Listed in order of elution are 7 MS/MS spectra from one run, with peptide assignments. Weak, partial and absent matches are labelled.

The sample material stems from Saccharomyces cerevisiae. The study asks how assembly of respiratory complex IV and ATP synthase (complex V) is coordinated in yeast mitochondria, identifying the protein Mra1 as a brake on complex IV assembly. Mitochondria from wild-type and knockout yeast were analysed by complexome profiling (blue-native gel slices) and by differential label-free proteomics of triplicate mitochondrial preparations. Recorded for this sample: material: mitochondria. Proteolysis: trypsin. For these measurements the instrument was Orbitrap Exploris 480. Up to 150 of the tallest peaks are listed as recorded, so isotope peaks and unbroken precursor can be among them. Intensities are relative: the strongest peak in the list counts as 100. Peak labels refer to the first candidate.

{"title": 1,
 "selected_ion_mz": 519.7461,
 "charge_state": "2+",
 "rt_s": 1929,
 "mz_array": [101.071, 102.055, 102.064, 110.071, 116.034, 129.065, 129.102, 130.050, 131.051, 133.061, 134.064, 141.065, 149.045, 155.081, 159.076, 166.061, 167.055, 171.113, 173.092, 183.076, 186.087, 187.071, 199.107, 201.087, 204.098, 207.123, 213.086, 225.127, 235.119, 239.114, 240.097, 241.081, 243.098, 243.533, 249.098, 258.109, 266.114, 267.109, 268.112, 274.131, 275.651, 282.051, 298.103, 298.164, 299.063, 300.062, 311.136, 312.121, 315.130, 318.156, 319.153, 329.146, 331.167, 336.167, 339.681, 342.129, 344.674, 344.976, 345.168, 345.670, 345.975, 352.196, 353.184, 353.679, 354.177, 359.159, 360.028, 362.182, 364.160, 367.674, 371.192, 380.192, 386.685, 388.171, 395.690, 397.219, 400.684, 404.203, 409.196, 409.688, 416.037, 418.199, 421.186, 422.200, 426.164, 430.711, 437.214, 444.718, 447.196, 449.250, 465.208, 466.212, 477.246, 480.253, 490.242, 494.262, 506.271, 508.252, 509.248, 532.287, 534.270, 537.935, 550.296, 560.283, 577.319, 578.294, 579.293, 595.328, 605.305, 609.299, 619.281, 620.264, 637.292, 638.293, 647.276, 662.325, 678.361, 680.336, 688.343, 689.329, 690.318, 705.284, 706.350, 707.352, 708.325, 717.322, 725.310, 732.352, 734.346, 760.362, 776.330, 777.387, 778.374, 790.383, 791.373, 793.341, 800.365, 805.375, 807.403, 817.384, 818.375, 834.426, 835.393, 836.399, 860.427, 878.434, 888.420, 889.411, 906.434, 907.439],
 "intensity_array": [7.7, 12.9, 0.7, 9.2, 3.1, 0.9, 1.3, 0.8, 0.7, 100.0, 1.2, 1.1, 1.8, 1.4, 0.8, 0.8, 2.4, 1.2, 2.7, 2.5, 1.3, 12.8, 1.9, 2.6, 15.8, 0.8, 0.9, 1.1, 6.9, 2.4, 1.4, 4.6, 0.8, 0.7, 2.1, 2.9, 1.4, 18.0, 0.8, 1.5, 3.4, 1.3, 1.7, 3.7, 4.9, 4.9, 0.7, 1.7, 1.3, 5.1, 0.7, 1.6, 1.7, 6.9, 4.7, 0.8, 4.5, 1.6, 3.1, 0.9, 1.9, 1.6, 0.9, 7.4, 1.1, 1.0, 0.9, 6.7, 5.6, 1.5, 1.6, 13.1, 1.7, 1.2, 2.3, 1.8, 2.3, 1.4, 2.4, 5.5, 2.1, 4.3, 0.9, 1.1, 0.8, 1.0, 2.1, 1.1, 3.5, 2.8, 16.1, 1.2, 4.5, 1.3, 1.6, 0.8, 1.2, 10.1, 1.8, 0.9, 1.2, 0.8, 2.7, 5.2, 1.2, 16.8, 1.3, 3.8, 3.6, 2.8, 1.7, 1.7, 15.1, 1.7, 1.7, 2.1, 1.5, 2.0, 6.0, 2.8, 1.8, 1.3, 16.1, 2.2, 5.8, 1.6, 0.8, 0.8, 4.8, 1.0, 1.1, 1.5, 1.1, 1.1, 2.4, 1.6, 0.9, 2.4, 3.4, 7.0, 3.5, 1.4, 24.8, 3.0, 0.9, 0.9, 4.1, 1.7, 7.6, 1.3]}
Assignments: y1 = 133.061, y2 = 204.098, b2 = 199.107, b3 = 336.167, b4 = 465.208, b5 = 578.294, b6 = 706.350, b6²⁺ = 353.679, b7 = 835.393, b7²⁺ = 418.199, b8 = 906.434, y1-NH3 = 116.034, y2-H2O = 186.087, y2-NH3 = 187.071, y3-H2O = 315.130, b3-H2O = 318.156, b4-H2O = 447.196, b5-H2O = 560.283, b6-H2O = 688.343, b6-NH3 = 689.329, b6-H2O²⁺ = 344.674, b6-NH3²⁺ = 345.168, b7-H2O = 817.384, b7-NH3 = 818.375, b7-H2O²⁺ = 409.196, b7-NH3²⁺ = 409.688, b8-H2O = 888.420, b8-NH3 = 889.411, b8-H2O²⁺ = 444.718, a2 = 171.113, a4 = 437.214, a5 = 550.296, a6 = 678.361, a7 = 807.403, a8 = 878.434, int(EA-CO) = 173.092, int(EA-H2O) = 183.076, int(EA) = 201.087, int(PH-CO) = 207.123, int(PH) = 235.119, int(HE-CO) = 239.114, int(QE-H2O) = 240.097, int(HE-H2O) = 249.098, int(QE) = 258.109, int(HE) = 267.109, int(QEA-H2O) = 311.136, int(QEA) = 329.146, int(EIQ-H2O) = 353.184, int(HEI-H2O) = 362.182, int(PHE) = 364.160, int(EIQ) = 371.192, int(HEI) = 380.192, int(PHEI) = 477.246, int(HEIQ) = 508.252, int(PHEIQ) = 605.305, int(PHEIQE) = 734.346, Imm-Q = 101.071, Imm-E = 102.055, Imm-H = 110.071, y1+i = 134.064, int(HE)+i = 268.112, b6-NH3²⁺+i = 345.670, b6²⁺+i = 354.177, b4+i = 466.212, b5+i = 579.293, b6+i = 707.352, b7+i = 836.399, b8+i = 907.439
Possible identities: {"TPHEIQEAN": "99%"}
Modified residues: none; Calculated mass: 1037.4778 Da; Bonds covered: 7 of 8; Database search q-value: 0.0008; Observed mass: 1037.478 Da

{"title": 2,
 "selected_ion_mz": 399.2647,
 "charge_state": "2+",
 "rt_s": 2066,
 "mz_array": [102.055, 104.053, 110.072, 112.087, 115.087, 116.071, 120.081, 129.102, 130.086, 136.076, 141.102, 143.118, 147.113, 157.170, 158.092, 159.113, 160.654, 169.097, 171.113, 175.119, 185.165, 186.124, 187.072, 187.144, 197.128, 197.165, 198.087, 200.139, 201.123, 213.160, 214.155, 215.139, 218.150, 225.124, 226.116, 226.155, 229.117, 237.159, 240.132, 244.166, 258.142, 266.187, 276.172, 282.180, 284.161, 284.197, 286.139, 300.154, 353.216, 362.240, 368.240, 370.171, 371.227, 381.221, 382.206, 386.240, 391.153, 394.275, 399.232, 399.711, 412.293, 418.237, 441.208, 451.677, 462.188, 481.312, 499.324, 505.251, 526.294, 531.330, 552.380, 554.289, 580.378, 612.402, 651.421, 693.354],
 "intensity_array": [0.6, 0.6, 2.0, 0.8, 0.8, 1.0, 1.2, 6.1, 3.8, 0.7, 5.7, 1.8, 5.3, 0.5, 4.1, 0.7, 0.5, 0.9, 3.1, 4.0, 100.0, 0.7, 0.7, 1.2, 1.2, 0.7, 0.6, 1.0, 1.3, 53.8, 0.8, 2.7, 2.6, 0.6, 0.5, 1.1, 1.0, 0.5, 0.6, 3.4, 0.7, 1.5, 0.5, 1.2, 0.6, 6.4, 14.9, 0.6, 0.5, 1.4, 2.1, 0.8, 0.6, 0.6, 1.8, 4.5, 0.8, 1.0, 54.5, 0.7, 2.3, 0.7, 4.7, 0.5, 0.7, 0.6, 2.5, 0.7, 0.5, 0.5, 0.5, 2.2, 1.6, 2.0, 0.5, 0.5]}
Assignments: y1 = 147.113, y2 = 218.150, y4 = 386.240, y5 = 499.324, y6 = 612.402, b3 = 412.293, b5 = 580.378, b6 = 651.421, y1-H2O = 129.102, y1-NH3 = 130.086, y2-H2O = 200.139, y2-NH3 = 201.123, b2-NH3 = 282.180
Possible identities: {"K[+57.0215]LLPAAK": "35%", "[+57.0215]-KLLPAAK": "5%"}
Positional isomers that this scan does not fully resolve.
Observed mass: 796.515 Da

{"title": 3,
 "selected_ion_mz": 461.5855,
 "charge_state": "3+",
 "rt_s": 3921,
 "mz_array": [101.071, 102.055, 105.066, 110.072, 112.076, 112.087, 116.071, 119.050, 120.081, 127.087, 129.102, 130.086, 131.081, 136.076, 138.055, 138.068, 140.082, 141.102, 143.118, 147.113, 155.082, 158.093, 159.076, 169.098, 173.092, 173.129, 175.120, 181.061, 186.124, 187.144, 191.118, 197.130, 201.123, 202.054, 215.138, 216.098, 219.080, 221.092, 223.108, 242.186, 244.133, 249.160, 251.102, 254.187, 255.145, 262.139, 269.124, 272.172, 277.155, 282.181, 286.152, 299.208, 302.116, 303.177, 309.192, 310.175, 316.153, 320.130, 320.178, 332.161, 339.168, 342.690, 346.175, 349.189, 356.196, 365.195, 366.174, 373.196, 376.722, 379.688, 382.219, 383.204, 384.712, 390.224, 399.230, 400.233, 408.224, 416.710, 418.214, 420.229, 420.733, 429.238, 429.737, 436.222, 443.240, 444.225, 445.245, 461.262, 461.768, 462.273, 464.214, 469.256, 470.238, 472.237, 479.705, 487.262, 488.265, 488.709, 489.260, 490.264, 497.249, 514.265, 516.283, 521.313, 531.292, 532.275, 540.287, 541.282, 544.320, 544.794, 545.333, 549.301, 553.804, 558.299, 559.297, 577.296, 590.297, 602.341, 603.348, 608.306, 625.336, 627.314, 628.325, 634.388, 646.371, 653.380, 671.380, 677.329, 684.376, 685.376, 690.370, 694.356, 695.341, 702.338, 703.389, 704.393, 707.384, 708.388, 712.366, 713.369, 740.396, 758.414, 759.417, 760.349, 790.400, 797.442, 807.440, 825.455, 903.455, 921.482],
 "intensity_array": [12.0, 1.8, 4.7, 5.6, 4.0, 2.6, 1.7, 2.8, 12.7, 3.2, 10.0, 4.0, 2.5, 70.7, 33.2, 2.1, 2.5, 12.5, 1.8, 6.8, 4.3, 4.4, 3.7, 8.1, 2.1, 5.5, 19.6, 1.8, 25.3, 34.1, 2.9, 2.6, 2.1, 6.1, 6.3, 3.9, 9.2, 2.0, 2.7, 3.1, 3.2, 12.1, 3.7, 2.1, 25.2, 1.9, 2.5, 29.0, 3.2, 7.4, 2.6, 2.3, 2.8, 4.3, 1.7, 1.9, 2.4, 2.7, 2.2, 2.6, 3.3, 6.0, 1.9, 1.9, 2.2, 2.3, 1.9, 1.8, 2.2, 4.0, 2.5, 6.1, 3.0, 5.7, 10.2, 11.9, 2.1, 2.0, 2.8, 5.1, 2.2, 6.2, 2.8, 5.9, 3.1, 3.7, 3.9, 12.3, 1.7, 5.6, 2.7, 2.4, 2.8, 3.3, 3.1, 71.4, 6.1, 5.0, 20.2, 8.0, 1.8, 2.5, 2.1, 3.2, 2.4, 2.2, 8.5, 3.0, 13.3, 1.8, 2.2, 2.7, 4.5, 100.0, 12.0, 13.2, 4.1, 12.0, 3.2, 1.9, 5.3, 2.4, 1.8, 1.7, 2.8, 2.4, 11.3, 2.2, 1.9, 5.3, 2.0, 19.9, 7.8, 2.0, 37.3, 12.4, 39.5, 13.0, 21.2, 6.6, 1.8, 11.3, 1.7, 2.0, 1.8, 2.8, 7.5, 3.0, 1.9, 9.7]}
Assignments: y1 = 175.120, y2 = 272.172, y3 = 400.233, y4 = 487.262, y4²⁺ = 244.133, y5 = 558.299, y6 = 671.380, y7 = 758.414, y8 = 921.482, y9²⁺ = 553.804, b2 = 277.155, b4 = 625.336, b5 = 712.366, b6 = 825.455, y1-NH3 = 158.093, y2-NH3 = 255.145, y3-H2O = 382.219, y3-NH3 = 383.204, y4-H2O = 469.256, y4-NH3 = 470.238, y5-H2O = 540.287, y5-NH3 = 541.282, y6-H2O = 653.380, y7-H2O = 740.396, y9-H2O²⁺ = 544.794, b3-NH3 = 445.245, b4-NH3 = 608.306, b5-H2O = 694.356, b5-NH3 = 695.341, b6-H2O = 807.440, a2 = 249.160, a5 = 684.376, int(AS-CO) = 131.081, int(AS) = 159.076, int(SI-CO) = 173.129, int(SI) = 201.123, int(SQ) = 216.098, int(YS-CO) = 223.108, int(YS) = 251.102, int(LK[+57.0215]) = 299.208, int(K[+57.0215]Y) = 349.189, int(K[+57.0215]YS) = 436.222, int(LK[+57.0215]Y) = 462.273, int(LK[+57.0215]YS) = 549.301, Imm-Q = 101.071, Imm-R-NH3 = 112.087, Imm-Y = 136.076, y4+i = 488.265, b5+i = 713.369, y7+i = 759.417
Possible identities: {"YLK[+57.0215]YSIASQPR": "90%"}
Modified residues: carbamidomethylation on K3; Calculated mass: 1381.7354 Da; Bonds covered: 9 of 10; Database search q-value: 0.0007; Observed mass: 1381.735 Da

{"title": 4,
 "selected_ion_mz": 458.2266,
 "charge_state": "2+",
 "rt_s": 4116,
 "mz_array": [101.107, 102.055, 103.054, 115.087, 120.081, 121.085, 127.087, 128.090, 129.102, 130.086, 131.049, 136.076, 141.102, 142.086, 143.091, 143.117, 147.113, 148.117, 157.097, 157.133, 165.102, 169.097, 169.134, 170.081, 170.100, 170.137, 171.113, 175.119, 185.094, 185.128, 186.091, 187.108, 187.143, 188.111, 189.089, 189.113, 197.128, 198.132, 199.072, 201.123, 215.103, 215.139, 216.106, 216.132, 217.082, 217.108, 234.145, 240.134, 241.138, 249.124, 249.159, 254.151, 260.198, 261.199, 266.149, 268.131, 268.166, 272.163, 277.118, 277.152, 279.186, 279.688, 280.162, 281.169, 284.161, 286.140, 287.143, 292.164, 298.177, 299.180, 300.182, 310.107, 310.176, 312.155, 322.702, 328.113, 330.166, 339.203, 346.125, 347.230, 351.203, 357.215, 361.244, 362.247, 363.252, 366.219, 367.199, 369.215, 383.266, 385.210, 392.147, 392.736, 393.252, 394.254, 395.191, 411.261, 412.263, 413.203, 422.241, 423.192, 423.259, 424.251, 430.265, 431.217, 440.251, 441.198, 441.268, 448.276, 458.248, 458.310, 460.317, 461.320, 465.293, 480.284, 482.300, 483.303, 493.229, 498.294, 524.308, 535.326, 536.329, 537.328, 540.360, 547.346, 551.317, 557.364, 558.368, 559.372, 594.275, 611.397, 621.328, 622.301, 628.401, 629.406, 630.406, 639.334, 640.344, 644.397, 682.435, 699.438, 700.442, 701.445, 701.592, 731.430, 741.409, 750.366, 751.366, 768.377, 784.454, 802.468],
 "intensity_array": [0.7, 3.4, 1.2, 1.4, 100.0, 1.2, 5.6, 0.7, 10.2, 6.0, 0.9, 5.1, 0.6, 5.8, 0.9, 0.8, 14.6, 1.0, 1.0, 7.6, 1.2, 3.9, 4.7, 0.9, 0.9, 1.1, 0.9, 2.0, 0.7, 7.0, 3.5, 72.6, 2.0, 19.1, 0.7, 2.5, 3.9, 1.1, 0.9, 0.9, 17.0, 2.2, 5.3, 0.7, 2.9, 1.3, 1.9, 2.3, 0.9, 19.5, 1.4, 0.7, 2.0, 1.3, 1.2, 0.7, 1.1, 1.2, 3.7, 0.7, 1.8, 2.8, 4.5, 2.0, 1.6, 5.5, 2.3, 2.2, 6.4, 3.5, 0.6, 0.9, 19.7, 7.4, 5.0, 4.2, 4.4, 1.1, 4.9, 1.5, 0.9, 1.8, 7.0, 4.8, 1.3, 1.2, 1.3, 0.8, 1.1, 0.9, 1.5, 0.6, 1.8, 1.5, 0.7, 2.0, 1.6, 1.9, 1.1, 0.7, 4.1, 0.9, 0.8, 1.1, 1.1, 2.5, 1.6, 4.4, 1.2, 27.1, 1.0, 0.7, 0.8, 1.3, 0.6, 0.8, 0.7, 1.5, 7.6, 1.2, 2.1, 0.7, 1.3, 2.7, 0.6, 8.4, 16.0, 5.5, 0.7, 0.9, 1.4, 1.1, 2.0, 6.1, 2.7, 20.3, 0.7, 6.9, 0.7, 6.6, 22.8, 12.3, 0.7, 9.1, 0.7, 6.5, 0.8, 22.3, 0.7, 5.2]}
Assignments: y1 = 147.113, y2 = 310.176, y3 = 423.259, y4 = 524.308, y5 = 639.334, y6 = 768.377, b2 = 277.118, b3 = 392.147, y1-H2O = 129.102, y1-NH3 = 130.086, y2-H2O = 292.164, y5-H2O = 621.328, y6-H2O = 750.366, a2 = 249.124, int(TL-CO) = 187.143, int(DT-CO) = 189.089, int(TL-H2O) = 197.128, int(DT-H2O) = 199.072, int(TL) = 215.139, int(DT) = 217.082, int(LY-CO) = 249.159, int(LY) = 277.152, int(DTL-H2O) = 312.155, int(Q[+0.9840]DT-H2O) = 328.113, int(DTL) = 330.166, int(Q[+0.9840]DT) = 346.125, int(DTLY) = 493.229, Imm-K = 101.107, Imm-F = 120.081, Imm-Y = 136.076, Imm-F+i = 121.085, y1+i = 148.117, int(TL-H2O)+i = 198.132, y6-H2O+i = 751.366
Possible identities: {"FQ[+0.9840]DTLYK": "99%"}
Modified residues: deamidation on Q2; Calculated mass: 914.4385 Da; Bonds covered: 6 of 6; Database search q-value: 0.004; Observed mass: 914.439 Da

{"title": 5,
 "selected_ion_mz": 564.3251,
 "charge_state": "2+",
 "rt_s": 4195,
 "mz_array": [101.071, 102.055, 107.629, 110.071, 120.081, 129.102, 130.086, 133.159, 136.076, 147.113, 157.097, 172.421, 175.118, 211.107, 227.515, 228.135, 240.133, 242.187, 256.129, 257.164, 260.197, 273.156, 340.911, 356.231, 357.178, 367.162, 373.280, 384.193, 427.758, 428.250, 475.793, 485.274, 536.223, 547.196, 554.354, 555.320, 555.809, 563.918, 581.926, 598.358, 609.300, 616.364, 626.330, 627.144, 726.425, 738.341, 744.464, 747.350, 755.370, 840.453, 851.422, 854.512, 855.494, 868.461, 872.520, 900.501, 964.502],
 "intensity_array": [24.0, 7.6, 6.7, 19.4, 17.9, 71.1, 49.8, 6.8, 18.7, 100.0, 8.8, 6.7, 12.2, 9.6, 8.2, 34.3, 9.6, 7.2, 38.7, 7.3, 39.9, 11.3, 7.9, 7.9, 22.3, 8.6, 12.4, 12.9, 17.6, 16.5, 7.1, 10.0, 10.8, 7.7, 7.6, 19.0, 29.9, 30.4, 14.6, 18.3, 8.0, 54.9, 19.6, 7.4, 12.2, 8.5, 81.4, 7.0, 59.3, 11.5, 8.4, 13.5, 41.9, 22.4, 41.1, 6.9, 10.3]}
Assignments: y1 = 147.113, y2 = 260.197, y3 = 373.280, y5 = 616.364, y6 = 744.464, y7 = 872.520, b2 = 256.129, b3 = 384.193, b5 = 626.330, b6 = 755.370, b7 = 868.461, y1-H2O = 129.102, y1-NH3 = 130.086, y2-H2O = 242.187, y5-H2O = 598.358, y7-H2O = 854.512, y7-NH3 = 855.494, y7-H2O²⁺ = 427.758, y7-NH3²⁺ = 428.250, b3-NH3 = 367.162, b5-NH3 = 609.300, b6-NH3 = 738.341, b7-NH3 = 851.422, b8-NH3 = 964.502, a2 = 228.135, a7 = 840.453, prec-H2O²⁺ = 555.320, prec-NH3²⁺ = 555.809, int(NEL) = 357.178, int(KNEL) = 485.274, Imm-Q = 101.071, Imm-E = 102.055
Possible identities: {"[+27.9949]-NIQKNELLK": "90%"}
Modified residues: formylation on the N-terminus; Calculated mass: 1126.6346 Da; Bonds covered: 7 of 8; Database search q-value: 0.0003; Observed mass: 1126.636 Da

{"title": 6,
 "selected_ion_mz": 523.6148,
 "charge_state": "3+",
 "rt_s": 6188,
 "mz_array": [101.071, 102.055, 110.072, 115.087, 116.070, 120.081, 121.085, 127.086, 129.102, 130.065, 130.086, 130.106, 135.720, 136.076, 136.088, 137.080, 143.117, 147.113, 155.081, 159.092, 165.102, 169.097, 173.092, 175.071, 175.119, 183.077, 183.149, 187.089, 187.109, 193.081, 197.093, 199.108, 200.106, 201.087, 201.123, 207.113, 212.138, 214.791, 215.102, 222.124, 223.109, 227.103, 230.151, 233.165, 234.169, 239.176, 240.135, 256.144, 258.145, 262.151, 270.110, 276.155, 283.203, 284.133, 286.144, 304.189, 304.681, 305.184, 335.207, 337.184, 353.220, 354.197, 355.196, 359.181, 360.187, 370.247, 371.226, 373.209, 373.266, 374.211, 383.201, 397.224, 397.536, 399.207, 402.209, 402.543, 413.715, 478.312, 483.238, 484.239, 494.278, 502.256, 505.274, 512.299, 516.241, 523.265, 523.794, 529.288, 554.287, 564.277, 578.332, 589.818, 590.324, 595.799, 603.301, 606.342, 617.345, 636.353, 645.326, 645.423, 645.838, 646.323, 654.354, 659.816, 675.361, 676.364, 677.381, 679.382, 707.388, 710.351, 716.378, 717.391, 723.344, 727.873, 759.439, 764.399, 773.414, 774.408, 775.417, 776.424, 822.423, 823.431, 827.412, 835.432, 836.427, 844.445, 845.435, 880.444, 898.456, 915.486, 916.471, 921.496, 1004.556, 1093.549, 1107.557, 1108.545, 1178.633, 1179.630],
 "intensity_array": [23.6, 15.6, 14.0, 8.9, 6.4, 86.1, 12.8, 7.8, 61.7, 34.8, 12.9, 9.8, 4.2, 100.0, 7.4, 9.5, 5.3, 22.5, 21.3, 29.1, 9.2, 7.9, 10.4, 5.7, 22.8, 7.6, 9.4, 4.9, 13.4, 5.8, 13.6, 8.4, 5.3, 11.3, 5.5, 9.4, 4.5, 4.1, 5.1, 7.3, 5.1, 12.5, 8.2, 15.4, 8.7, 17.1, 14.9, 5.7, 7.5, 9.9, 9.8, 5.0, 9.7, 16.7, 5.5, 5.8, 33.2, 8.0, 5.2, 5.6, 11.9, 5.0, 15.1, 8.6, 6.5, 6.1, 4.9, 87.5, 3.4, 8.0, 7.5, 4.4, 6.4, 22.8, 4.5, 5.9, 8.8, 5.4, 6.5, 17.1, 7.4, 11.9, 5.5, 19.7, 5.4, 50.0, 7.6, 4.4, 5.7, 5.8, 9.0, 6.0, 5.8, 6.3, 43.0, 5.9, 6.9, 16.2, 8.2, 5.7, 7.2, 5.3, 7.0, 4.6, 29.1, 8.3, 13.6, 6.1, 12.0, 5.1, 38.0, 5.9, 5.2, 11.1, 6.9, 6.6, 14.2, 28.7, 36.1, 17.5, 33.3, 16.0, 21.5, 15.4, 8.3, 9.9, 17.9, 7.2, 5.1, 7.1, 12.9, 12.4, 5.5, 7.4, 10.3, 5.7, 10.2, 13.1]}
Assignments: y1 = 147.113, y2 = 276.155, y3 = 373.209, y3²⁺ = 187.109, y4 = 502.256, y5 = 603.301, y6 = 716.378, y7 = 844.445, y8 = 915.486, b2 = 258.145, b3 = 371.226, y1-H2O = 129.102, y1-NH3 = 130.086, y3-H2O = 355.196, y4-H2O = 484.239, y7-NH3 = 827.412, y7-H2O²⁺ = 413.715, y8-NH3 = 898.456, b2-H2O = 240.135, b3-H2O = 353.220, b5-H2O = 636.353, b6-H2O = 707.388, b10-H2O = 1178.633, b10-H2O²⁺ = 589.818, a1 = 102.055, a2 = 230.151, int(LPW) = 397.224, int(PWAQ) = 483.238, Imm-Q = 101.071, Imm-W = 159.092, y1-H2O+i = 130.106, y3+i = 374.211, b10-H2O²⁺+i = 590.324, b10-H2O+i = 1179.630
Possible identities: {"Q[+0.9840]KLPWAQLTEPEK": "85%", "QKLPWAQ[+0.9840]LTEPEK": "10%"}
Positional isomers that this scan does not fully resolve.
Modified residues: deamidation on Q1; Calculated mass: 1567.8246 Da; Bonds covered: 10 of 12; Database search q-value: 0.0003; Observed mass: 1567.823 Da

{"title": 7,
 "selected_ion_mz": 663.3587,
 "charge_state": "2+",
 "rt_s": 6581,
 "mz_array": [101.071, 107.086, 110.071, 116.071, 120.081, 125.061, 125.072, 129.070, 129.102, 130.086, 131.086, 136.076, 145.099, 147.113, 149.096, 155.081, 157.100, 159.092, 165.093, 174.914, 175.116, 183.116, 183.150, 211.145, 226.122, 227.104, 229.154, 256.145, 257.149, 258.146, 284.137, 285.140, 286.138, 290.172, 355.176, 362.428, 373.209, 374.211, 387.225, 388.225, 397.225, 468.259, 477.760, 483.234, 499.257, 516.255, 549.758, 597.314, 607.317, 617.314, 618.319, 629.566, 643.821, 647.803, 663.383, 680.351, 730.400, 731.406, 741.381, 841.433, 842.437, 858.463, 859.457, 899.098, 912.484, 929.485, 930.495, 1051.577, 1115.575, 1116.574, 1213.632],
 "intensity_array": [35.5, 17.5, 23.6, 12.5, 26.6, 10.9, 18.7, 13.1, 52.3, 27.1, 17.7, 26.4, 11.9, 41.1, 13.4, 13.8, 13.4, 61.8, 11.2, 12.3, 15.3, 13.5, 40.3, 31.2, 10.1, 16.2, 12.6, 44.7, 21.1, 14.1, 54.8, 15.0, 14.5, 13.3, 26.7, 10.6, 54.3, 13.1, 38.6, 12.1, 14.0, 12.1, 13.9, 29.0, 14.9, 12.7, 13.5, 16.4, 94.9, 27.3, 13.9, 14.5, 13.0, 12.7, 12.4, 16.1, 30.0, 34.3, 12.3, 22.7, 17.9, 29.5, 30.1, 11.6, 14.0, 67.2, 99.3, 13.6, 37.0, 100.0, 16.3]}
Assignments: y1 = 147.113, y3 = 373.209, y5 = 617.314, y6 = 730.400, y7 = 858.463, y8 = 929.485, y9 = 1115.575, b2 = 211.145, b3 = 397.225, b4 = 468.259, y1-H2O = 129.102, y1-NH3 = 130.086, y2-H2O = 258.146, y7-NH3 = 841.433, a2 = 183.150, int(PWA) = 355.176, int(PWAQ) = 483.234, Imm-Q = 101.071, Imm-W = 159.092, y3+i = 374.211, y5+i = 618.319, y7-NH3+i = 842.437
Possible identities: {"LPWAQLTE[+14.0157]PEK": "55%", "LPWAQLTEPE[+14.0157]K": "30%"}
Positional isomers that this scan does not fully resolve.
Observed mass: 1324.703 Da